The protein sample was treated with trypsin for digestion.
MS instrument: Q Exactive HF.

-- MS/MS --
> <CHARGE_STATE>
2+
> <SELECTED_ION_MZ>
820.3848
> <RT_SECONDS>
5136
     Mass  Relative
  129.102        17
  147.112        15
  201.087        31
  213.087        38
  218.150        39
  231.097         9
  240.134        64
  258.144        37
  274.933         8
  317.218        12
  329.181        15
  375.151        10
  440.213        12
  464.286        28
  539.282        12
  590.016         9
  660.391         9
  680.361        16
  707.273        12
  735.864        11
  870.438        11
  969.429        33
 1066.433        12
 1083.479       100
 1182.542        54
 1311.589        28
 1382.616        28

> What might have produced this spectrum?
GSIAEVNC(cam)ETDFVAK [99%]

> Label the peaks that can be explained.
mz,ion
1083.479,y9
240.134,b3-18
1182.542,y10
218.150,y2
213.087,internal ET-18
258.144,b3
969.429,y8
201.087,internal AE
1382.616,y12
1311.589,y11
464.286,y4
129.102,y1-18
680.361,y6
329.181,b4
147.112,y1
440.213,b5-18
317.218,y3
539.282,b6-18
231.097,internal ET

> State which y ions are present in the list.
y1, y2, y3, y4, y6, y8, y9, y10, y11 and y12.

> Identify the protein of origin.
Elongation factor Ts (tsf, B9L8B2, Nautilia profundicola), residues 73 to 87.